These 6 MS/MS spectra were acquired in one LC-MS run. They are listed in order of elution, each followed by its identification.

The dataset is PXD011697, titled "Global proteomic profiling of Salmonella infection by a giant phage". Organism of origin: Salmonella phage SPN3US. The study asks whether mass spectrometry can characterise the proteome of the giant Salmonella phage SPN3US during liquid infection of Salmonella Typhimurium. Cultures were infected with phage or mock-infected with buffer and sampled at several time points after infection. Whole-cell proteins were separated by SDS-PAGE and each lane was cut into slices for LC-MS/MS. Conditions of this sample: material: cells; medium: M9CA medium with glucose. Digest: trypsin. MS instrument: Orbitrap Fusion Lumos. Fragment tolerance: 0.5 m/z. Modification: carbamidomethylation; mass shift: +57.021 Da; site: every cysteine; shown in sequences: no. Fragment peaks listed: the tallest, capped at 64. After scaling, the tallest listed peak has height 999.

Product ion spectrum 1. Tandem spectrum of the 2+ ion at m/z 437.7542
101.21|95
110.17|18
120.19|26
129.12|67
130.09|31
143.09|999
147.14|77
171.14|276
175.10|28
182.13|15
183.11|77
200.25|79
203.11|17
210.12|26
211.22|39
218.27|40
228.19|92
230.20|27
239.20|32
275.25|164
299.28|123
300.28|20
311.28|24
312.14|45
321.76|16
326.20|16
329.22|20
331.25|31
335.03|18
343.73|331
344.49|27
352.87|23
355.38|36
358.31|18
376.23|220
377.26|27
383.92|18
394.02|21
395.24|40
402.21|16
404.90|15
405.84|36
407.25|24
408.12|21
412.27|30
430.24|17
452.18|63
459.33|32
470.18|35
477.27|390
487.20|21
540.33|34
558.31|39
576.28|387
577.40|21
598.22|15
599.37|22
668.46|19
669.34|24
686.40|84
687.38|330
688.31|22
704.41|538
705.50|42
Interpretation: AVQVTTGAK
Reliability: confident, 99%
PTMs: none
Elemental formula: C37H67N11O13
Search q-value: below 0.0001
Measured neutral mass: 873.494 Da
Order not fixed by the main ion series: A1-V2
Peak identities:
101.21|95 n/a
110.17|18 n/a
120.19|26 n/a
129.12|67 y1-H2O+
130.09|31 n/a
143.09|999 a2+
147.14|77 y1+
171.14|276 b2+
175.10|28 n/a
182.13|15 n/a
183.11|77 n/a
200.25|79 y2-H2O+
203.11|17 n/a
210.12|26 n/a
211.22|39 n/a
218.27|40 y2+
228.19|92 n/a
230.20|27 n/a
239.20|32 y5++
275.25|164 y3+
299.28|123 b3+
300.28|20 n/a
311.28|24 n/a
312.14|45 n/a
321.76|16 n/a
326.20|16 n/a
329.22|20 n/a
331.25|31 n/a
335.03|18 n/a
343.73|331 y7-H2O++
344.49|27 n/a
352.87|23 n/a
355.38|36 n/a
358.31|18 n/a
376.23|220 y4+
377.26|27 y4+ M+1
383.92|18 n/a
394.02|21 n/a
395.24|40 n/a
402.21|16 n/a
404.90|15 n/a
405.84|36 n/a
407.25|24 n/a
408.12|21 n/a
412.27|30 n/a
430.24|17 n/a
452.18|63 n/a
459.33|32 y5-H2O+
470.18|35 n/a
477.27|390 y5+
487.20|21 n/a
540.33|34 n/a
558.31|39 y6-H2O+
576.28|387 y6+
577.40|21 y6+ M+1
598.22|15 n/a
599.37|22 n/a
668.46|19 n/a
669.34|24 n/a
686.40|84 y7-H2O+
687.38|330 y7-NH3+
688.31|22 y7-NH3+ M+1
704.41|538 y7+
705.50|42 y7+ M+1

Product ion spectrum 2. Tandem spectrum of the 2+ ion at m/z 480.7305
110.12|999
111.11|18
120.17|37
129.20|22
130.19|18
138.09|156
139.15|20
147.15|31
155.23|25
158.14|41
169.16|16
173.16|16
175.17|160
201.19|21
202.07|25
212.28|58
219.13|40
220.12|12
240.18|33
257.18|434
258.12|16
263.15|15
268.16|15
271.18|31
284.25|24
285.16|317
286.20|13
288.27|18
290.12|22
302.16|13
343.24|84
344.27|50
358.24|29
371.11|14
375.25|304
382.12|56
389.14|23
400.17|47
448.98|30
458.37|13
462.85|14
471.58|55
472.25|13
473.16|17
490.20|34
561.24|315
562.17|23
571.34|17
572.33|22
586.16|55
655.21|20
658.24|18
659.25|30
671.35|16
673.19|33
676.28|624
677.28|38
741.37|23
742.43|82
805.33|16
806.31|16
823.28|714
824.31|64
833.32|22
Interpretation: HFDADSLR
Reliability: confident, 99%
PTMs: none
Elemental formula: C41H61N13O14
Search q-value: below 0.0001
Measured neutral mass: 959.446 Da
Order not fixed by the main ion series: none
Peak identities:
110.12|999 n/a
111.11|18 n/a
120.17|37 immonium F
129.20|22 n/a
130.19|18 n/a
138.09|156 n/a
139.15|20 n/a
147.15|31 n/a
155.23|25 n/a
158.14|41 y1-NH3+
169.16|16 n/a
173.16|16 n/a
175.17|160 y1+
201.19|21 n/a
202.07|25 n/a
212.28|58 n/a
219.13|40 n/a
220.12|12 n/a
240.18|33 n/a
257.18|434 a2+
258.12|16 n/a
263.15|15 n/a
268.16|15 n/a
271.18|31 y2-NH3+
284.25|24 n/a
285.16|317 b2+
286.20|13 n/a
288.27|18 n/a
290.12|22 n/a
302.16|13 n/a
343.24|84 n/a
344.27|50 n/a
358.24|29 y3-NH3+
371.11|14 n/a
375.25|304 y3+
382.12|56 b3-H2O+
389.14|23 n/a
400.17|47 b3+
448.98|30 n/a
458.37|13 n/a
462.85|14 n/a
471.58|55 n/a
472.25|13 n/a
473.16|17 n/a
490.20|34 y4+
561.24|315 y5+
562.17|23 y5+ M+1
571.34|17 n/a
572.33|22 n/a
586.16|55 b5+
655.21|20 n/a
658.24|18 n/a
659.25|30 y6-NH3+
671.35|16 n/a
673.19|33 b6+
676.28|624 y6+
677.28|38 y6+ M+1
741.37|23 n/a
742.43|82 n/a
805.33|16 n/a
806.31|16 n/a
823.28|714 y7+
824.31|64 y7+ M+1
833.32|22 n/a

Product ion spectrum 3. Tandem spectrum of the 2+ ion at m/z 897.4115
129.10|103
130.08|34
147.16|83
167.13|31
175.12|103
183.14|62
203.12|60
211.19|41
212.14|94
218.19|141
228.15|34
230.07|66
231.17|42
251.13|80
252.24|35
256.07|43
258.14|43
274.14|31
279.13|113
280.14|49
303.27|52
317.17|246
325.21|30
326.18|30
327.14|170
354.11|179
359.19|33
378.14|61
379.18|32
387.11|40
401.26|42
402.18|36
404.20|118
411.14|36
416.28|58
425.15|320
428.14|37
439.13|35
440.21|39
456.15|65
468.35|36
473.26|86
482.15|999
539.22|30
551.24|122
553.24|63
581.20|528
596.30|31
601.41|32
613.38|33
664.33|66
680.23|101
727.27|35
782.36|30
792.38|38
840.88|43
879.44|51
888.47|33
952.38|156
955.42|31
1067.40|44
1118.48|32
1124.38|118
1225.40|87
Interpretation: LPNDETGDCQLFTQR
Reliability: confident, 99%
PTMs: only the fixed ones
Elemental formula: C74H116N22O28S
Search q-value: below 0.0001
Measured neutral mass: 1792.808 Da
Order not fixed by the main ion series: L11-F12
Peak identities:
129.10|103 n/a
130.08|34 n/a
147.16|83 n/a
167.13|31 n/a
175.12|103 y1+
183.14|62 a2+
203.12|60 n/a
211.19|41 b2+
212.14|94 n/a
218.19|141 n/a
228.15|34 n/a
230.07|66 n/a
231.17|42 n/a
251.13|80 n/a
252.24|35 n/a
256.07|43 n/a
258.14|43 n/a
274.14|31 n/a
279.13|113 n/a
280.14|49 n/a
303.27|52 y2+
317.17|246 n/a
325.21|30 b3+
326.18|30 n/a
327.14|170 n/a
354.11|179 n/a
359.19|33 n/a
378.14|61 n/a
379.18|32 n/a
387.11|40 y3-NH3+
401.26|42 n/a
402.18|36 n/a
404.20|118 y3+
411.14|36 n/a
416.28|58 n/a
425.15|320 n/a
428.14|37 n/a
439.13|35 n/a
440.21|39 b4+
456.15|65 n/a
468.35|36 n/a
473.26|86 n/a
482.15|999 n/a
539.22|30 n/a
551.24|122 y4+ or b5-H2O+
553.24|63 n/a
581.20|528 n/a
596.30|31 n/a
601.41|32 n/a
613.38|33 y10++
664.33|66 y5+
680.23|101 n/a
727.27|35 b7+
782.36|30 n/a
792.38|38 y6+
840.88|43 y14++
879.44|51 n/a
888.47|33 p-H2O++
952.38|156 y7+
955.42|31 n/a
1067.40|44 y8+
1118.48|32 n/a
1124.38|118 y9+
1225.40|87 y10+ or b11-H2O+

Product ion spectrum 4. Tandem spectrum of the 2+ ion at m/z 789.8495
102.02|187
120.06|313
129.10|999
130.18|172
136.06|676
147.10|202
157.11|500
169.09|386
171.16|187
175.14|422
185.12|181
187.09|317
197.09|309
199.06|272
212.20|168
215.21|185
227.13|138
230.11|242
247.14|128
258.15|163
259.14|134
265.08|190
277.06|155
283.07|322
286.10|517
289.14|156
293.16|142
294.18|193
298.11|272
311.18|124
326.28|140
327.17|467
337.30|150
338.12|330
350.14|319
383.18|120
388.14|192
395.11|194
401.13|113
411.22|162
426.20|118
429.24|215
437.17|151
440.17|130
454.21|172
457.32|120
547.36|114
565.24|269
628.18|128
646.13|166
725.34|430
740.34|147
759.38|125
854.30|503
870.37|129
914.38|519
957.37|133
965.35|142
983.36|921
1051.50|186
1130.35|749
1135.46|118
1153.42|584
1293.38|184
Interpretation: VGEYFEECQVYR
Reliability: confident, 99%
PTMs: only the fixed ones
Elemental formula: C70H99N17O23S
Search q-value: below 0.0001
Measured neutral mass: 1577.684 Da
Order not fixed by the main ion series: E7-C8
Peak identities:
102.02|187 n/a
120.06|313 immonium F
129.10|999 a2+
130.18|172 n/a
136.06|676 immonium Y
147.10|202 n/a
157.11|500 b2+
169.09|386 n/a
171.16|187 n/a
175.14|422 y1+
185.12|181 n/a
187.09|317 n/a
197.09|309 n/a
199.06|272 n/a
212.20|168 n/a
215.21|185 n/a
227.13|138 n/a
230.11|242 n/a
247.14|128 n/a
258.15|163 a3+
259.14|134 n/a
265.08|190 n/a
277.06|155 n/a
283.07|322 n/a
286.10|517 b3+
289.14|156 n/a
293.16|142 n/a
294.18|193 n/a
298.11|272 n/a
311.18|124 n/a
326.28|140 n/a
327.17|467 n/a
337.30|150 n/a
338.12|330 y2+
350.14|319 n/a
383.18|120 n/a
388.14|192 n/a
395.11|194 n/a
401.13|113 n/a
411.22|162 n/a
426.20|118 n/a
429.24|215 n/a
437.17|151 y3+
440.17|130 n/a
454.21|172 n/a
457.32|120 n/a
547.36|114 n/a
565.24|269 y4+
628.18|128 n/a
646.13|166 n/a
725.34|430 y5+ or b6+
740.34|147 y11++
759.38|125 n/a
854.30|503 y6+
870.37|129 n/a
914.38|519 n/a
957.37|133 n/a
965.35|142 y7-H2O+
983.36|921 y7+
1051.50|186 n/a
1130.35|749 y8+
1135.46|118 n/a
1153.42|584 n/a
1293.38|184 y9+

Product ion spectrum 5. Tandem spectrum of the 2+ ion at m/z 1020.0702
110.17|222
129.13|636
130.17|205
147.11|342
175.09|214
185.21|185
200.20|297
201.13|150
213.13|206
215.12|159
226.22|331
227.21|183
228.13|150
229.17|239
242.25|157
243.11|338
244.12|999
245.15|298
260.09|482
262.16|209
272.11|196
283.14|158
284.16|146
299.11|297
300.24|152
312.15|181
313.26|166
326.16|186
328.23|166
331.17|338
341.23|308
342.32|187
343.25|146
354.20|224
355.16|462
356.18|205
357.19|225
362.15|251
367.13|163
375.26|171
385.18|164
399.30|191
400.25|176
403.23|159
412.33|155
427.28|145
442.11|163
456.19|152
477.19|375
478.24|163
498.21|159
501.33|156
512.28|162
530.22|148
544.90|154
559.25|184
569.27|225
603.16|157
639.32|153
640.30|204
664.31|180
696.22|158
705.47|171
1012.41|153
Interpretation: KLVQAVFHNVSTTIEQPK
Reliability: probable, 90%
PTMs: none
Elemental formula: C92H151N25O27
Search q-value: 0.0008
Measured neutral mass: 2038.126 Da
Order not fixed by the main ion series: K1-L2, Q4-V6, F7-I14, E15-Q16
Peak identities:
110.17|222 immonium H
129.13|636 y1-H2O+
130.17|205 n/a
147.11|342 y1+
175.09|214 n/a
185.21|185 n/a
200.20|297 n/a
201.13|150 n/a
213.13|206 n/a
215.12|159 n/a
226.22|331 y2-H2O+
227.21|183 n/a
228.13|150 n/a
229.17|239 n/a
242.25|157 b2+
243.11|338 n/a
244.12|999 y2+
245.15|298 n/a
260.09|482 n/a
262.16|209 n/a
272.11|196 n/a
283.14|158 n/a
284.16|146 n/a
299.11|297 n/a
300.24|152 n/a
312.15|181 n/a
313.26|166 n/a
326.16|186 n/a
328.23|166 n/a
331.17|338 n/a
341.23|308 b3+
342.32|187 n/a
343.25|146 n/a
354.20|224 y3-H2O+
355.16|462 y3-NH3+
356.18|205 n/a
357.19|225 n/a
362.15|251 n/a
367.13|163 n/a
375.26|171 n/a
385.18|164 n/a
399.30|191 n/a
400.25|176 n/a
403.23|159 n/a
412.33|155 n/a
427.28|145 n/a
442.11|163 n/a
456.19|152 n/a
477.19|375 n/a
478.24|163 n/a
498.21|159 n/a
501.33|156 y4+
512.28|162 a5+
530.22|148 n/a
544.90|154 n/a
559.25|184 n/a
569.27|225 n/a
603.16|157 n/a
639.32|153 b6+
640.30|204 n/a
664.31|180 n/a
696.22|158 n/a
705.47|171 n/a
1012.41|153 n/a

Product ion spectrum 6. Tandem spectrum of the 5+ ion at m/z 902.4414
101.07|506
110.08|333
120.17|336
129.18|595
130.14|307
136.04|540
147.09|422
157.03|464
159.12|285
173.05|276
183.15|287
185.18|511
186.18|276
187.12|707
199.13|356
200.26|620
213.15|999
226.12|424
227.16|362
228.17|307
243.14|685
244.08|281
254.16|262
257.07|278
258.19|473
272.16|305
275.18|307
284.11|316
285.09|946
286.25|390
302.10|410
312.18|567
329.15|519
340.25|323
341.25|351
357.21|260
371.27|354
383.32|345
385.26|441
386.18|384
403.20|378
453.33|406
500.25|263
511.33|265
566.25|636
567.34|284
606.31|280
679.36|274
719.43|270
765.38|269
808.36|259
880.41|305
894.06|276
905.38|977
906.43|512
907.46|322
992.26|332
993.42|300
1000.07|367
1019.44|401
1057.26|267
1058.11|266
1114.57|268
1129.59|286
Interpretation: VGQIDGEAWHQFSQQYHAQTQALLNQPDVAQNPELYQQK
Reliability: probable, 90%
PTMs: none
Elemental formula: C199H295N57O64
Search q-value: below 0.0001
Measured neutral mass: 4507.171 Da
Order not fixed by the main ion series: V1-G2, I4-Q26, P27-Q31
Peak identities:
101.07|506 n/a
110.08|333 immonium H
120.17|336 immonium F
129.18|595 n/a
130.14|307 n/a
136.04|540 immonium Y
147.09|422 y1+
157.03|464 b2+
159.12|285 immonium W
173.05|276 n/a
183.15|287 n/a
185.18|511 n/a
186.18|276 n/a
187.12|707 n/a
199.13|356 n/a
200.26|620 n/a
213.15|999 n/a
226.12|424 n/a
227.16|362 n/a
228.17|307 n/a
243.14|685 n/a
244.08|281 n/a
254.16|262 n/a
257.07|278 a3+ or y2-H2O+
258.19|473 n/a
272.16|305 n/a
275.18|307 y2+
284.11|316 n/a
285.09|946 b3+
286.25|390 n/a
302.10|410 n/a
312.18|567 n/a
329.15|519 n/a
340.25|323 y5++
341.25|351 n/a
357.21|260 n/a
371.27|354 n/a
383.32|345 n/a
385.26|441 n/a
386.18|384 n/a
403.20|378 y3+
453.33|406 y7++
500.25|263 n/a
511.33|265 n/a
566.25|636 y4+
567.34|284 y4+ M+1
606.31|280 n/a
679.36|274 y5+
719.43|270 b13-H2O++
765.38|269 y13++
808.36|259 y6+
880.41|305 n/a
894.06|276 n/a
905.38|977 y7+
906.43|512 y7+ M+1
907.46|322 n/a
992.26|332 n/a
993.42|300 n/a
1000.07|367 n/a
1019.44|401 y8+
1057.26|267 n/a
1058.11|266 n/a
1114.57|268 n/a
1129.59|286 y9-H2O+